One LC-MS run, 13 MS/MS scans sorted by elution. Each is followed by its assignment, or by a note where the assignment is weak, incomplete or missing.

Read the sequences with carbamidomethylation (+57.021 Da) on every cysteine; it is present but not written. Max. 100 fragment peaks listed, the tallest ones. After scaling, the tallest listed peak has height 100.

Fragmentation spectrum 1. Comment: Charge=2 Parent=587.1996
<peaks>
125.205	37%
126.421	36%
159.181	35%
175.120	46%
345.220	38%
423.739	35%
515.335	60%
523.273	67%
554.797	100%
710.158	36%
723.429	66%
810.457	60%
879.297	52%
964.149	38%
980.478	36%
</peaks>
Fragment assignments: nothing assigned
Best hit: not identified
Precursor neutral mass: 1172.385 Da

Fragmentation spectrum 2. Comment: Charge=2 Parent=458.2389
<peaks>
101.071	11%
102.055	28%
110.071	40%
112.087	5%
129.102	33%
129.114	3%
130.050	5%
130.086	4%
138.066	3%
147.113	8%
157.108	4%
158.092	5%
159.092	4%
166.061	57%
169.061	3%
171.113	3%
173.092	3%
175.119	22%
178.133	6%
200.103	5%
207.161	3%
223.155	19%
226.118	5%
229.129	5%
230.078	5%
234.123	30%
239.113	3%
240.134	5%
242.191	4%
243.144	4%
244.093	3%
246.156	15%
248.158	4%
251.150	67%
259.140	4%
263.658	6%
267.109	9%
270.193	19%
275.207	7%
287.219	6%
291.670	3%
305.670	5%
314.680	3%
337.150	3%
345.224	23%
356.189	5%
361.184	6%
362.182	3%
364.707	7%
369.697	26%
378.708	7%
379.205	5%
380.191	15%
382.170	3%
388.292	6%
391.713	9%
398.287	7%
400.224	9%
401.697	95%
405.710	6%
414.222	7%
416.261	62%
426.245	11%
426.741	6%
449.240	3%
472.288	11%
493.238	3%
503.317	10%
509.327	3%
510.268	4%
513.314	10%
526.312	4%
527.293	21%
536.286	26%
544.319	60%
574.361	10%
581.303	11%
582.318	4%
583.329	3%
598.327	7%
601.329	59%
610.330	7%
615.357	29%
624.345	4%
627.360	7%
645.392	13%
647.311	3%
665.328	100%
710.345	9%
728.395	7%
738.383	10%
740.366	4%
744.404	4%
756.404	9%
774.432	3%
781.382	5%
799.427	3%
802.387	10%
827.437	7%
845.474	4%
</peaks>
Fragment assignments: y1+ +R at 175.119, y4+ +LM(ox)T at 536.286, y5+ +E at 665.328, y6+ +H at 802.387, y6++ at 401.697, b2+ +IH at 251.150, b3+ +E at 380.191, y1-H2O+ at 157.108, y1-NH3+ at 158.092, y2-NH3+ at 259.140, y4-CH4SO+ at 472.288, y5-CH4SO+ at 601.329, y5-H2O+ at 647.311, y6-CH4SO+ at 738.383, y6-CH4SO++ at 369.697, b3-H2O+ at 362.182, a2+ at 223.155, imm E at 102.055, imm H at 110.071, imm R-NH3 at 112.087, imm R at 129.114
Best hit: IHELM(ox)TR, fair
Precursor neutral mass: 914.463 Da
Apparently also in the isolation window: EGVNKAEAADIKK, 3+, precursor 458.25. Ions: y1+ at 147.113, y2+ at 275.207, y3+ at 388.292, y4+ at 503.317, y6+ at 645.392, y7+ at 774.432, y8+ at 845.474

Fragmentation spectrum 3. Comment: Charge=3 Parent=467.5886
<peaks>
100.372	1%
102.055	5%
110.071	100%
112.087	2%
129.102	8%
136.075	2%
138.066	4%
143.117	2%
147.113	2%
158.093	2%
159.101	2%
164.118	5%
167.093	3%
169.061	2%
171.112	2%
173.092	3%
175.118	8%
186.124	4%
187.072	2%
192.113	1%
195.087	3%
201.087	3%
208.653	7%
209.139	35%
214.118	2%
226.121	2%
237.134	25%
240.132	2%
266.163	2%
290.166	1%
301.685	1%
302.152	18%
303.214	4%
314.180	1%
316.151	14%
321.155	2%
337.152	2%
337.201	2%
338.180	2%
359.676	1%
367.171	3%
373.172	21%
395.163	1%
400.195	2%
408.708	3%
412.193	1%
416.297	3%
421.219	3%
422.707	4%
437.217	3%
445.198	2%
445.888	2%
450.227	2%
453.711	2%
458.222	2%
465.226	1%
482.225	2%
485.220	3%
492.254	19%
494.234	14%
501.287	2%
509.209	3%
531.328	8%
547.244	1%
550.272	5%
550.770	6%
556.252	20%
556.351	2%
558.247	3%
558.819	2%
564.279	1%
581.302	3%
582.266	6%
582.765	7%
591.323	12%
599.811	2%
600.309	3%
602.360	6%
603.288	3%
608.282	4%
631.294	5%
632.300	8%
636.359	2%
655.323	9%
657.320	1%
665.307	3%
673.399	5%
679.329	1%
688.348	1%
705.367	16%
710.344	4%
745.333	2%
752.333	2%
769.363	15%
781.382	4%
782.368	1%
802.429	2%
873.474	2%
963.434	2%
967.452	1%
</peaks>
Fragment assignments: y1+ +R at 175.118, y4+ +IRS at 531.328, y5+ +A at 602.360, y5++ at 301.685, y8++ +HVY at 501.287, b2+ +HV at 237.134, b3+ +Y at 400.195, b8++ at 492.254, y1-NH3+ at 158.093, b6-H2O+ at 781.382, a2+ at 209.139, imm H at 110.071, imm R-NH3 at 112.087, imm Y at 136.075
Best hit: HVYHVYAIRSR, speculative
Precursor neutral mass: 1399.744 Da
Apparently also in the isolation window: HVAEGHNVAM(ox)YR, 3+, precursor 467.22. Ions: y2+ at 338.180, b5+ at 494.234, y4+ at 556.252, b6+ at 631.294, y5+ at 655.323, b7+ at 745.333, y6+ at 769.363, y8+ at 963.434

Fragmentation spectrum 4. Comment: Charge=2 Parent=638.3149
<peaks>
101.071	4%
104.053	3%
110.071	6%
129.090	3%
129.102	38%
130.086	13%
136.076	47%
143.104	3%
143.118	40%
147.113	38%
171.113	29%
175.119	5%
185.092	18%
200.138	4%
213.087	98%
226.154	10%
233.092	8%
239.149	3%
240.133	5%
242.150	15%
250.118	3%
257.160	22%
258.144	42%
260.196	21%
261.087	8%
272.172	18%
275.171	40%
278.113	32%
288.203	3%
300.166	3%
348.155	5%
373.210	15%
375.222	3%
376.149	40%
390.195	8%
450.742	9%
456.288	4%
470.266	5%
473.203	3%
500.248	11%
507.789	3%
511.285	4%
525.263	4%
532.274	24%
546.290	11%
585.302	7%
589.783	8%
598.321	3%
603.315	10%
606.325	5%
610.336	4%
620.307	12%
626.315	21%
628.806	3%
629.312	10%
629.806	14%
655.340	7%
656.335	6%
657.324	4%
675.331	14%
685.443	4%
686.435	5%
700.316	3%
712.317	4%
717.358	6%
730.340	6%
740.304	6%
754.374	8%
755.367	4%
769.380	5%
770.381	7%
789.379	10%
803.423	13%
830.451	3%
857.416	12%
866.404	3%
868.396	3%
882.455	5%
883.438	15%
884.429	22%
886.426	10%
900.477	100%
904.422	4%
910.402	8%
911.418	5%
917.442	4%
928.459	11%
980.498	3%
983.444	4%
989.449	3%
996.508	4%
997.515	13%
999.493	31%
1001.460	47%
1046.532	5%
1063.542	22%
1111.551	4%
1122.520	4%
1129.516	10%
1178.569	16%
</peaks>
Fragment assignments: nothing assigned
Best hit: none found
Precursor neutral mass: 1274.615 Da
Part of the spectrum fits: YNINNGGPAPEK, 2+, precursor 637.31. Ions: y1+ at 147.113, b2+ at 278.113, y3+ at 373.210, y6+ at 598.321, y7+ at 655.340, y8+ at 769.380, y10+ at 996.508

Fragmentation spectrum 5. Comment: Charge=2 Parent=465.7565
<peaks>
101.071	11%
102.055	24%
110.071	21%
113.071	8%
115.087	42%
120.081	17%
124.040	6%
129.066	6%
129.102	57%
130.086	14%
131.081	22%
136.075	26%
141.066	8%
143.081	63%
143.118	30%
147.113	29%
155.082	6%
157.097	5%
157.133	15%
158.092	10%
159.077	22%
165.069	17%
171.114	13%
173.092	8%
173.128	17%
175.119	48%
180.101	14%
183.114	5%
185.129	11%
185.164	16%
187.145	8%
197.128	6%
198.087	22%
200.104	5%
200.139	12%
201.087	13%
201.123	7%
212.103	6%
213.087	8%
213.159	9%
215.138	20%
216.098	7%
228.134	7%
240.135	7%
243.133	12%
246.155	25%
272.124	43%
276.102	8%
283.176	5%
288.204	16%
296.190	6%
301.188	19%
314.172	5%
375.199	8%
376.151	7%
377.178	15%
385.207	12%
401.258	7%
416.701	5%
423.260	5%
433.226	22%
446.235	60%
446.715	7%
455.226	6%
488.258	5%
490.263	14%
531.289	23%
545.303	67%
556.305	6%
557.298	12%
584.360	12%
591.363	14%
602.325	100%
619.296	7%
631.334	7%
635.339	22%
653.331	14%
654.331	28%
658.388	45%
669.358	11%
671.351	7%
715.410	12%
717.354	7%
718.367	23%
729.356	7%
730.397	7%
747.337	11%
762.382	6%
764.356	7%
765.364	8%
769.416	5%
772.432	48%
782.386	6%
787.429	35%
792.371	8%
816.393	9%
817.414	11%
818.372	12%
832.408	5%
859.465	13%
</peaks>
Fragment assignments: y1+ +R at 175.119, y2+ +I at 288.204, y4+ +NE at 531.289, y5+ +A at 602.325, y6+ +I at 715.410, y7+ +G at 772.432, y8+ +S at 859.465, b2+ +AS at 159.077, b3+ +G at 216.098, y1-NH3+ at 158.092, b2-H2O+ at 141.066, b3-H2O+ at 198.087, a2+ at 131.081, imm E at 102.055
Best hit: ASGIANEIR, good
PTMs: none
Matched intensity: 23%
Precursor neutral mass: 929.498 Da
Stretches of unproven order: N6-E7

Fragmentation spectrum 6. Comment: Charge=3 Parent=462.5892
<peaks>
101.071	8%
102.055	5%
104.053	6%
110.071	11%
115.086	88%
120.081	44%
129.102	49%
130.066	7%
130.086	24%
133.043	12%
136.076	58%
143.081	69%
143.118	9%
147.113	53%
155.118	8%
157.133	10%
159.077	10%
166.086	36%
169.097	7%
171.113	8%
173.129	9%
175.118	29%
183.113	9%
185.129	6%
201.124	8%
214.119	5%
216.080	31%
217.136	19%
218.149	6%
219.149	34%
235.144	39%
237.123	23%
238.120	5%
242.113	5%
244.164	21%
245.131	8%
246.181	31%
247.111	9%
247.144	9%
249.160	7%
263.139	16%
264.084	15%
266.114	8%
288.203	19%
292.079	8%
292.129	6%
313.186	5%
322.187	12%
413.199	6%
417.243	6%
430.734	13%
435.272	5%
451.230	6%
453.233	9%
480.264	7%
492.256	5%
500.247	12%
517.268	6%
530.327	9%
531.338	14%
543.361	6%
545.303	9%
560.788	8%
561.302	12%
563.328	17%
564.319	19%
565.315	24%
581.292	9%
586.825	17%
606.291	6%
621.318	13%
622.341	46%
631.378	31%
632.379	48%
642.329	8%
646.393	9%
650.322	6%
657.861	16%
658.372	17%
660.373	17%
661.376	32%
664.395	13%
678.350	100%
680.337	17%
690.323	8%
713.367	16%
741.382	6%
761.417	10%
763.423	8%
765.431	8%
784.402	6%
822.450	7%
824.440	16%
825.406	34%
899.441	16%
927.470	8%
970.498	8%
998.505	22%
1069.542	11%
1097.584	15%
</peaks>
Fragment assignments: nothing assigned
Best hit: none found
Precursor neutral mass: 1384.746 Da

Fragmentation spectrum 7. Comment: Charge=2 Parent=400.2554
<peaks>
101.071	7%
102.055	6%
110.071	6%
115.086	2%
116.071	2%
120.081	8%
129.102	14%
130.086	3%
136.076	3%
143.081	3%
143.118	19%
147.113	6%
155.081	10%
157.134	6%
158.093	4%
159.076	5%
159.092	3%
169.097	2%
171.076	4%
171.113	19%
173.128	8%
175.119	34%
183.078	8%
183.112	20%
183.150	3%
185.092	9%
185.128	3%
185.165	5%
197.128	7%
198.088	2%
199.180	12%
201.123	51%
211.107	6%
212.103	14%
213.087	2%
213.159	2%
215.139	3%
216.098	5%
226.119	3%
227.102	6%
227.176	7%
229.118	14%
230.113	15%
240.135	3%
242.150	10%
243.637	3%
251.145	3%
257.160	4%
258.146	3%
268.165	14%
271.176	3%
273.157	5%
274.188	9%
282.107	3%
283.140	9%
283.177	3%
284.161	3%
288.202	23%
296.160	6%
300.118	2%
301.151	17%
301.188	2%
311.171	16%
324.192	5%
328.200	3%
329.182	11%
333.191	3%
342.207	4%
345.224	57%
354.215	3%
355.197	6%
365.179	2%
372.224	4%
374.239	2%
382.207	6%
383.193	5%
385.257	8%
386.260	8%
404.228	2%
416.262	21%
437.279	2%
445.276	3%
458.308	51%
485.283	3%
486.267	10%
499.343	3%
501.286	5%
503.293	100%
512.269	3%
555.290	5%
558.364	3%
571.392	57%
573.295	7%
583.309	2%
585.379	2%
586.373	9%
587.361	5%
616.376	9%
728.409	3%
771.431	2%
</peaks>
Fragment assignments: y1+ +R at 175.119, y2+ +V at 274.188, y3+ +A at 345.224, y4+ +L at 458.308, y5+ +L at 571.392, b2+ +EV at 229.118, y1-NH3+ at 158.093, y2-NH3+ at 257.160, y3-NH3+ at 328.200, b2-H2O+ at 211.107, b3-H2O+ at 324.192, b4-H2O+ at 437.279, a1+ at 102.055, a2+ at 201.123
Best hit: EVLLAVR, fair
Precursor neutral mass: 798.496 Da

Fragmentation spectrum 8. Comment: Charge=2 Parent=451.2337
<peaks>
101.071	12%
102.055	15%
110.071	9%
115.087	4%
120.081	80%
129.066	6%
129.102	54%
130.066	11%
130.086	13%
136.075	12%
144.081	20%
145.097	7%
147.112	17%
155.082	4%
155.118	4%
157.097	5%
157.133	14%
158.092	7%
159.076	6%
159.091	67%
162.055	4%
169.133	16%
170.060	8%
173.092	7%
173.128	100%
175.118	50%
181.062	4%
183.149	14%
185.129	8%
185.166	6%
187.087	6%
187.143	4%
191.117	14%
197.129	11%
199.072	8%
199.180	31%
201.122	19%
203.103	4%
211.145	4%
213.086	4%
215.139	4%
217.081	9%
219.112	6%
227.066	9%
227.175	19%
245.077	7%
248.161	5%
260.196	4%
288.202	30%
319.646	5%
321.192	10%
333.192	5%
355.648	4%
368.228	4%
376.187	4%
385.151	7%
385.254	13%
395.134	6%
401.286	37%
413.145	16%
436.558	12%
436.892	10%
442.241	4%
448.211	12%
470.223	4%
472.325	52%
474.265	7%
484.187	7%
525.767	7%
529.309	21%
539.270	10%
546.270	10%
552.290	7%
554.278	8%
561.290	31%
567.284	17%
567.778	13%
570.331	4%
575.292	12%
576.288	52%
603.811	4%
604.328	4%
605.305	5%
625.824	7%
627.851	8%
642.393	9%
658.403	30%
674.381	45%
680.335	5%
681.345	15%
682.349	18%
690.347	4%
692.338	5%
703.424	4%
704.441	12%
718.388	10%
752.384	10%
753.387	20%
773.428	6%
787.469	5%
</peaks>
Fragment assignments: nothing assigned
Best hit: no peptide assigned
Precursor neutral mass: 900.453 Da

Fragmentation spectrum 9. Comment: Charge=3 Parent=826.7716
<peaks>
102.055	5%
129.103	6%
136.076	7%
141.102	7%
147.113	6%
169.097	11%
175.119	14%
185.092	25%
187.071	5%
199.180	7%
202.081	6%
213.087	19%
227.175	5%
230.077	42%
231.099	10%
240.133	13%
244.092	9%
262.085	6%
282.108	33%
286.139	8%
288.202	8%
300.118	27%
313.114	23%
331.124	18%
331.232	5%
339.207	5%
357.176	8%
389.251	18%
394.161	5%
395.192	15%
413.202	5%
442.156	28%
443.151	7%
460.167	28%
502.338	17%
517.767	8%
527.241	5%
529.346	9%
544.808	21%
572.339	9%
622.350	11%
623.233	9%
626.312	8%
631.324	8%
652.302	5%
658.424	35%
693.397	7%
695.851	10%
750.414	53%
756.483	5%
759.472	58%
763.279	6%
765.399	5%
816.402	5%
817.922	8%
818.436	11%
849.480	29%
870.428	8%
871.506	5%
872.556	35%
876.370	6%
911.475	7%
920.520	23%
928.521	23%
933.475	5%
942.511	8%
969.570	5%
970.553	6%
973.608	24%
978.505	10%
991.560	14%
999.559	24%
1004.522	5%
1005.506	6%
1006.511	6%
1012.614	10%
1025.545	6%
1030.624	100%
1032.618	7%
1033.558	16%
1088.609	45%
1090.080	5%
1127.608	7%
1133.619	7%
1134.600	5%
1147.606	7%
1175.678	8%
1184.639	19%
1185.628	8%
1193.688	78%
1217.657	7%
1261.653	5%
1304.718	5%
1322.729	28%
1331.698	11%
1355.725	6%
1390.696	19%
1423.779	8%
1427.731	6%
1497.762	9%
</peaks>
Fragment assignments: nothing assigned
Best hit: unknown
Precursor neutral mass: 2477.293 Da
Part of the spectrum fits: NDTEYGTLTGVITLR, 2+, precursor 826.93. Ions: y1+ at 175.119, b2+ at 230.077, y2+ at 288.202, b3+ at 331.124, y3+ at 389.251, b4+ at 460.167, y4+ at 502.338, b5+ at 623.233, y6+ at 658.424, y7+ at 759.472, y8+ at 872.556, y9+ at 973.608, y10+ at 1030.624, y11+ at 1193.688, y12+ at 1322.729, y13+ at 1423.779

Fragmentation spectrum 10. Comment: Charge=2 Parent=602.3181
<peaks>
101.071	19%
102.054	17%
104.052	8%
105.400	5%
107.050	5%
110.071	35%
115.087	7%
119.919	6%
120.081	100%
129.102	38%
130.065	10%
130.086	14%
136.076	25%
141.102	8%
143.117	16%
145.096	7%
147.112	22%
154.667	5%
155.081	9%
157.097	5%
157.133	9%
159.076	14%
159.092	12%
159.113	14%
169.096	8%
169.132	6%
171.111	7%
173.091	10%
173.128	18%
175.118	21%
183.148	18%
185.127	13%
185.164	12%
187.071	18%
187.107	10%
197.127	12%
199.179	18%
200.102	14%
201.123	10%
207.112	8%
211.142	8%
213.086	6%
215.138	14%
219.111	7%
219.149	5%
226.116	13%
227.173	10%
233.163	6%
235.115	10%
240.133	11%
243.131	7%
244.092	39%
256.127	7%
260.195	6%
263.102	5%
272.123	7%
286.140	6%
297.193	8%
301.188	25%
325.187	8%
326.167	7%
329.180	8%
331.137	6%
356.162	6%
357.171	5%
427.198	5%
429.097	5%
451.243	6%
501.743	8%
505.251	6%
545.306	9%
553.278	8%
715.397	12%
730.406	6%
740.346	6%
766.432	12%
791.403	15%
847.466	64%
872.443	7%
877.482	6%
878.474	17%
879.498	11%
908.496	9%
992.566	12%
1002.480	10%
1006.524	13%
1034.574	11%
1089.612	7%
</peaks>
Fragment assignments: nothing assigned
Best hit: unknown
Precursor neutral mass: 1202.622 Da

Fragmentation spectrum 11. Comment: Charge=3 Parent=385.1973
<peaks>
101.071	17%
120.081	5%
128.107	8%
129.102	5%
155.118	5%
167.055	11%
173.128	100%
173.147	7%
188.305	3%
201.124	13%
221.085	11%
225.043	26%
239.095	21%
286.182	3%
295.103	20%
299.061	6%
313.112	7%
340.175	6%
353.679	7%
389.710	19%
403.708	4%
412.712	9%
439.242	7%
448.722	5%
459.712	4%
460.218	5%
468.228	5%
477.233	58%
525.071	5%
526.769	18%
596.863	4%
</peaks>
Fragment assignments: nothing assigned
Best hit: no reliable match
Precursor neutral mass: 1152.570 Da

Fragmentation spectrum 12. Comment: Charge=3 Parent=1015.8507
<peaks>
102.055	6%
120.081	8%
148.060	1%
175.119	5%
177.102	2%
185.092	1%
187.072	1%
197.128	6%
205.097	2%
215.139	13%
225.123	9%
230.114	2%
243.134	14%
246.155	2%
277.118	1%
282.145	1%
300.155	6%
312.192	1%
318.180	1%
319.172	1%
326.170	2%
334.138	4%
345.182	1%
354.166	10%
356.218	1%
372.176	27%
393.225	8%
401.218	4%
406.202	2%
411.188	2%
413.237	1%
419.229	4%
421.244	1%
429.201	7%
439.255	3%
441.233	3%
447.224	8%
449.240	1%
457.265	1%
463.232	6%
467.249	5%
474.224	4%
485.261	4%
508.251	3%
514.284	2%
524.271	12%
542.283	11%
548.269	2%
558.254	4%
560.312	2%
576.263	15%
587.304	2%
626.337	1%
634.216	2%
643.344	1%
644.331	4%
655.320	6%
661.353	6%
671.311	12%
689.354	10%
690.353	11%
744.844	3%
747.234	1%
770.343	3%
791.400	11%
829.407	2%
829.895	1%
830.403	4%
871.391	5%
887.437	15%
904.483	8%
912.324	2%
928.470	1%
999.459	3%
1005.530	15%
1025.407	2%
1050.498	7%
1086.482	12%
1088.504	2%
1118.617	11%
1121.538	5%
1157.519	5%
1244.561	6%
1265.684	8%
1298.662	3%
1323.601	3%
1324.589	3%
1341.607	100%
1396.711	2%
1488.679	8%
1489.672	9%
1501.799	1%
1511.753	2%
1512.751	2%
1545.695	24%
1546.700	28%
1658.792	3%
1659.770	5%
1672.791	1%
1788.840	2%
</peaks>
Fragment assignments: nothing assigned
Best hit: none found
Precursor neutral mass: 3044.530 Da
Part of the spectrum fits: EIEIGFPSASQTDFDFAR, 2+, precursor 1015.48. Ions: y1+ at 175.119, b2+ at 243.134, y2+ at 246.155, b3+ at 372.176, y3+ at 393.225, b4+ at 485.261, y4+ at 508.251, b5+ at 542.283, y5+ at 655.320, b6+ at 689.354, y6+ at 770.343, y7+ at 871.391, y8+ at 999.459, y9+ at 1086.482, y10+ at 1157.519, y11+ at 1244.561, y12+ at 1341.607, y13+ at 1488.679, y14+ at 1545.695

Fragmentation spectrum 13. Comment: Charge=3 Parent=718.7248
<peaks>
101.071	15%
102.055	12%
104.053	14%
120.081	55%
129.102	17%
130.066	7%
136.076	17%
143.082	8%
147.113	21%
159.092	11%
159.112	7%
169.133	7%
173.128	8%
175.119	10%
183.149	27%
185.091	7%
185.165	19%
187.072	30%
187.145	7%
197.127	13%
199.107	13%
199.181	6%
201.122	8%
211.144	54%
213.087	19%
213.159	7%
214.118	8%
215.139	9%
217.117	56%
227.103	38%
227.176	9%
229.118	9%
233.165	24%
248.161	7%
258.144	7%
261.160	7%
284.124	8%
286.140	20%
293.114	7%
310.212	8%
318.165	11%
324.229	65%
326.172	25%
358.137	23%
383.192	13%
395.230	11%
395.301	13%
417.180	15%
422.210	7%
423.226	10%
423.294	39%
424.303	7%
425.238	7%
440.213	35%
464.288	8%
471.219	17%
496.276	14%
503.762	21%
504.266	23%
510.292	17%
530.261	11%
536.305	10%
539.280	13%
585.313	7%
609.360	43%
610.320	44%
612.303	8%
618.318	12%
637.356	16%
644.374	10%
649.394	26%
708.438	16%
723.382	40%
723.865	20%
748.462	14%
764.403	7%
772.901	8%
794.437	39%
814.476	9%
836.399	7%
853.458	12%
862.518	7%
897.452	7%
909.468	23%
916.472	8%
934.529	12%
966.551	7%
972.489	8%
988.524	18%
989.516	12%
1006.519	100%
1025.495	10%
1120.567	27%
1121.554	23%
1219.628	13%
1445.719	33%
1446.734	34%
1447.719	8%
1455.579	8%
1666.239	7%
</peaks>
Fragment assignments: nothing assigned
Best hit: no confident match
Precursor neutral mass: 2153.153 Da

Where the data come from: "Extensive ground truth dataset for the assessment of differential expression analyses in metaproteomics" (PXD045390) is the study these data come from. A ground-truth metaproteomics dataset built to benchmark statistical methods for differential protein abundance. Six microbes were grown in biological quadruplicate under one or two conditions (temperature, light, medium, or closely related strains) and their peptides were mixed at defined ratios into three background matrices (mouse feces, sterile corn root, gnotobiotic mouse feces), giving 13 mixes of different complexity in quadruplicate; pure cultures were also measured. The peptides come from proteins digested with trypsin. Instrument and fragmentation method: Orbitrap Exploris 480, HCD.